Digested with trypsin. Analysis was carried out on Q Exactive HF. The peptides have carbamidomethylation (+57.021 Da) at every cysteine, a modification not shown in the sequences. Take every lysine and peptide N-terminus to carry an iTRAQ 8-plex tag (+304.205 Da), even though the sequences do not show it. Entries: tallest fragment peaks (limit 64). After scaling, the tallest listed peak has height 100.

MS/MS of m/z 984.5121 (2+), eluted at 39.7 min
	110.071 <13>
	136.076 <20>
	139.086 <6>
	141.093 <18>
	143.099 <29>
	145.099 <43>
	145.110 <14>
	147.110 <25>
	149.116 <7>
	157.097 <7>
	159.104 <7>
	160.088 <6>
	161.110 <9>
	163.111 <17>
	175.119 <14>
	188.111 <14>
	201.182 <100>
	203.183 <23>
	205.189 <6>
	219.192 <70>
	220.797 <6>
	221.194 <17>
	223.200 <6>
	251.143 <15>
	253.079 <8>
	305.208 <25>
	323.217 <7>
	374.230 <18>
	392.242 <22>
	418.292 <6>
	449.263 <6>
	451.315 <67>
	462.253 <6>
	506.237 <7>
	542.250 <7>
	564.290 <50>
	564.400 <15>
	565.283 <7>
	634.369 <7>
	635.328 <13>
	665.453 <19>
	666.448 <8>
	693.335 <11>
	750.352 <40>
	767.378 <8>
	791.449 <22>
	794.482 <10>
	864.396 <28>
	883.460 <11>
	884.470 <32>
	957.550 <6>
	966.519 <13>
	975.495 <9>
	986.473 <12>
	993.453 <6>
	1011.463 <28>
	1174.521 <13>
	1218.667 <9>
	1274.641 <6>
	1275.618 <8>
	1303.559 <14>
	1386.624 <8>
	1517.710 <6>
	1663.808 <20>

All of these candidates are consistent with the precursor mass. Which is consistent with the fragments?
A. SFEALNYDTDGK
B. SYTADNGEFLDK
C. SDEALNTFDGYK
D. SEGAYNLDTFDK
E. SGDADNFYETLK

SGDADNFYETLK, listed as E. b and y ions matched to peaks: 4 for A, 3 for B, 3 for C, 3 for D and 16 for E.

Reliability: near certain, 99%
Annotation:
y(1) 451.315
y(2) 564.400
y(3) 665.453
y(4) 794.482
y(5) 957.550
y(7) 1218.667
b(1) 392.242
b(2) 449.263
b(3) 564.290
b(4) 635.328
b(5) 750.352
b(6) 864.396
b(7) 1011.463
b(8) 1174.521
b(9) 1303.559
b(11) 1517.710
b(7)-H2O 993.453
prec-H2O++ 975.495
Imm-Y 136.076
whole tag 305.208